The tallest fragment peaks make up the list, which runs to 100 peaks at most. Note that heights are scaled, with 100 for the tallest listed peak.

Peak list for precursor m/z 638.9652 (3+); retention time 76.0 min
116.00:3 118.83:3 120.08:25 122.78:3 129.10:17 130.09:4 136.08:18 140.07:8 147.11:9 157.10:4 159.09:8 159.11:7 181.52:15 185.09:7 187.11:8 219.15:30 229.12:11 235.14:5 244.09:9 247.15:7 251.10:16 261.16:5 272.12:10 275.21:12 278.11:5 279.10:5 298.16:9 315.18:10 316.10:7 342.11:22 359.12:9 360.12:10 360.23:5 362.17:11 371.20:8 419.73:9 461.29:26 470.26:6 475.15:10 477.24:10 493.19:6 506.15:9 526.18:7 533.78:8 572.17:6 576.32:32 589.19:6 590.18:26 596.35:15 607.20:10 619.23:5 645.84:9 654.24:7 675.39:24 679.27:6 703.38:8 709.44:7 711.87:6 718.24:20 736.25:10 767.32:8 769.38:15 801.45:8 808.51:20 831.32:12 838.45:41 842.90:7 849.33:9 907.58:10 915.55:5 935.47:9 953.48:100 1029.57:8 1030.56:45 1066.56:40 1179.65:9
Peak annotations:
| m/z | ion |
|---|---|
| 147.11 | y1 +K |
| 275.21 | y2 +K |
| 461.29 | y3 +W |
| 576.32 | y4 +D |
| 675.39 | y5 +V |
| 838.45 | y6 +Y |
| 419.73 | y6++ |
| 953.48 | y7 +D |
| 477.24 | y7++ |
| 1066.56 | y8 +I |
| 533.78 | y8++ |
| 1179.65 | y9 +L |
| 711.87 | y11++ +DQ |
| 769.38 | y12++ +D |
| 842.90 | y13++ +M[+15.9949] |
| 736.25 | b6 |
| 849.33 | b7 +L |
| 129.10 | y1-H2O |
| 130.09 | y1-NH3 |
| 935.47 | y7-H2O |
| 645.84 | y10-NH3++ |
| 360.12 | b3-H2O |
| 475.15 | b4-H2O |
| 590.18 | b5-H2O |
| 718.24 | b6-H2O |
| 831.32 | b7-H2O |
| 229.12 | ID internal |
| 244.09 | DQ internal |
| 315.18 | WK internal |
| 359.12 | DDQ internal |
| 506.15 | M[+15.9949]DDQ internal |
| 136.08 | immonium Y |
| 159.09 | immonium W |
Top hit: ETM[+15.9949]DDQLIDYVDWKK, near certain, 99%
Mods: oxidation on M3 | Matched intensity: 57% | Backbone bonds with an ion: 12 of 14 | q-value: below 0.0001 | Residues whose order the peaks leave open: E1-T2, D5-Q6
Further peaks fit a co-eluting peptide: GVDVVVIPAGVPR, 2+, precursor 639.38. Ions: b2 157.10, b3 272.12, b4 371.20, b5 470.26, y6 596.35, y7 709.44, y8 808.51, y9 907.58

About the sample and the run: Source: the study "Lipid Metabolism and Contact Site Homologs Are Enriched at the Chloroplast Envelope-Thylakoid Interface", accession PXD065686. Material from Lathyrus oleraceus was analysed. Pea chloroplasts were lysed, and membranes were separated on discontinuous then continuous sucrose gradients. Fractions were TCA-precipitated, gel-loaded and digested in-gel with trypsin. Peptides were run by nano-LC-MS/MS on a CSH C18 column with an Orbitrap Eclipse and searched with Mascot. Conditions of this sample: material: chloroplast membrane fraction; extract: sucrose gradient membrane fraction, in-gel tryptic digest. The sample was digested using trypsin. MS instrument: Orbitrap Eclipse.